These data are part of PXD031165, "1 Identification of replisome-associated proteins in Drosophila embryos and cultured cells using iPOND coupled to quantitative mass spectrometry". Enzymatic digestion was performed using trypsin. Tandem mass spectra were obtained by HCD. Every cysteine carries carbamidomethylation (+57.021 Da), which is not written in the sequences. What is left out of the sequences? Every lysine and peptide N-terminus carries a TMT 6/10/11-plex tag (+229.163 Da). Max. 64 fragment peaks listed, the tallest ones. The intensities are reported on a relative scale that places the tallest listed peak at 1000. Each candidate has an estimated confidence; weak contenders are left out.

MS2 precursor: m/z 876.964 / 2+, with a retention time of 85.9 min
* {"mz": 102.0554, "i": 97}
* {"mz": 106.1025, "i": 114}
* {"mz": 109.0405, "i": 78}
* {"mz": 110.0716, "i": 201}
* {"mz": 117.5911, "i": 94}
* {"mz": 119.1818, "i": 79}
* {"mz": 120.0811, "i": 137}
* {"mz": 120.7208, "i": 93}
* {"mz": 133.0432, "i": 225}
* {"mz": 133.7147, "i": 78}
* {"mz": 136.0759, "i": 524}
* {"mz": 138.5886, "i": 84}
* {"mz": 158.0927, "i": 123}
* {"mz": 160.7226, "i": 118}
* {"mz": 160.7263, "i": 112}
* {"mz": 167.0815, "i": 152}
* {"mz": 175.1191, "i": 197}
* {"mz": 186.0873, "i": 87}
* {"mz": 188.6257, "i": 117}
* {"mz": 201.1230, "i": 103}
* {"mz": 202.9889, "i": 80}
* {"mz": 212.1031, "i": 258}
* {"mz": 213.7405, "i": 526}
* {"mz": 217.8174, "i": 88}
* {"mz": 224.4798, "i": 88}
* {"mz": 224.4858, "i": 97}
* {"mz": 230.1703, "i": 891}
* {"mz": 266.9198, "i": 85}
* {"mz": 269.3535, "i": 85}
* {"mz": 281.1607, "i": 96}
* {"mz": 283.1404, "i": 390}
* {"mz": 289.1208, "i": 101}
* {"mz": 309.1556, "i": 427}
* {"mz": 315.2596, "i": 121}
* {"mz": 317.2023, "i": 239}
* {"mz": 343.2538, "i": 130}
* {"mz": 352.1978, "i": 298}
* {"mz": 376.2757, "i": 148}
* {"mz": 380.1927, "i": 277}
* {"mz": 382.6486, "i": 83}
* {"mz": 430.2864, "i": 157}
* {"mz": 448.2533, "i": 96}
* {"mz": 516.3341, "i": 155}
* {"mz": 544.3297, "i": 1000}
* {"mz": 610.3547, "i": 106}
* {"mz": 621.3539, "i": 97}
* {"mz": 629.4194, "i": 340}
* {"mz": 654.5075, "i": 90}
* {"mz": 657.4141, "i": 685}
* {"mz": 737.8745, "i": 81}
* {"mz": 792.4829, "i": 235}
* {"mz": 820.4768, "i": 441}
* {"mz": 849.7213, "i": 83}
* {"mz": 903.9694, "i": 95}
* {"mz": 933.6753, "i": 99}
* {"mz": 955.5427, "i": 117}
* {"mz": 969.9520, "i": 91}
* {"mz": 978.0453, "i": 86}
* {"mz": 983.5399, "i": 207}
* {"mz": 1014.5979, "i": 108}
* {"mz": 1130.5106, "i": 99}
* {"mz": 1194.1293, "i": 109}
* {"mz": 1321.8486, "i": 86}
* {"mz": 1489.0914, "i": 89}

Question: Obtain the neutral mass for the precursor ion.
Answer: Evaluating 2 × (m/z − 1.00728) gives 1751.913 Da.

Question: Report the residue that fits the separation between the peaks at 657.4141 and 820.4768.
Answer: A residue mass of 163.0633, that of tyrosine (Y), matches the observed gap of 163.0627.

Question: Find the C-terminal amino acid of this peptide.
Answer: V = valine.

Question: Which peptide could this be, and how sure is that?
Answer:
1. SLNIYYCPPNAIV (prob. 99%)

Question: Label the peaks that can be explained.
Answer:
133.0432	immonium C(cam)
136.0759	immonium Y
230.1703	cleaved tag
283.1404	PNA internal
309.1556	PPN internal
317.2023	b1
380.1927	PPNA internal
430.2864	b2
516.3341	a3
544.3297	b3
610.3547	y6
629.4194	a4
657.4141	b4
792.4829	a5
820.4768	b5
955.5427	a6
983.5399	b6